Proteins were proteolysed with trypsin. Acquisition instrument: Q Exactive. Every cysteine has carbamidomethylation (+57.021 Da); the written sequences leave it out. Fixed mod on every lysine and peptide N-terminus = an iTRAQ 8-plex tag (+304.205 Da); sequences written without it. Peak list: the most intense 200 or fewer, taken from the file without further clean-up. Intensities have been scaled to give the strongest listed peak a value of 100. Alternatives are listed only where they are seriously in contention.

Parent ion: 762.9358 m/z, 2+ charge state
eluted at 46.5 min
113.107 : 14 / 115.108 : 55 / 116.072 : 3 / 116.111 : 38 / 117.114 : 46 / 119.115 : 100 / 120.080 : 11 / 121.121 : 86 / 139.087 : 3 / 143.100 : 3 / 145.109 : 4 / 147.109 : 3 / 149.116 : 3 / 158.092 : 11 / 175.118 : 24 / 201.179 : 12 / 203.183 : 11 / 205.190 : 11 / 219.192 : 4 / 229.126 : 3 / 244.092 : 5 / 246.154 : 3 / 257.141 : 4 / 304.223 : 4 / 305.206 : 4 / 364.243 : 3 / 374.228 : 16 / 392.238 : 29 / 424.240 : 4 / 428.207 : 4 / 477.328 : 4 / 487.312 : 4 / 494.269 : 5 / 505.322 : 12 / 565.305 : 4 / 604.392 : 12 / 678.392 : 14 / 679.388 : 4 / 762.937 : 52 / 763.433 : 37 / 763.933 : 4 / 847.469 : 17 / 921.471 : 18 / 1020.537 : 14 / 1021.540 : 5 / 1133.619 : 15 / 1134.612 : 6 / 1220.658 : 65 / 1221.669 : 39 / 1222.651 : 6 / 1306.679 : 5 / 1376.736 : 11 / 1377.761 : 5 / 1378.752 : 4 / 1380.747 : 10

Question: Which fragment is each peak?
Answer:
* 175.12 = y_1 +R
* 246.15 = y_2 +A
* 494.27 = y_4 +FT
* 565.31 = y_5 +A
* 678.39 = y_6 +L
* 921.47 = y_8 +NE
* 1020.54 = y_9 +V
* 1133.62 = y_10 +L
* 392.24 = b_1 +S
* 505.32 = b_2 +L
* 604.39 = b_3 +V
* 847.47 = b_5 +NE
* 158.09 = y_1-NH3
* 229.13 = y_2-NH3
* 487.31 = b_2-H2O
* 364.24 = a_1
* 477.33 = a_2
* 762.94 = p 2+
* 244.09 = NE internal
* 113.11 = reporter
* 115.11 = reporter
* 116.11 = reporter
* 117.11 = reporter
* 119.12 = reporter
* 121.12 = reporter
* 763.43 = p 2+ iso1
* 763.93 = p 2+ iso2
* 1021.54 = y_9 iso1

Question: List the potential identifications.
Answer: SLVNELAFTAR - firm, 99%

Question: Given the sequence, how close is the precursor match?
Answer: A theoretical m/z of 762.9380 puts the error at -2.9 ppm.

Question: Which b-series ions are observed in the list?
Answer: b1, b2, b3 and b5.

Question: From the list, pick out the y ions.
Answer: y1, y2, y4, y5, y6, y8, y9 and y10.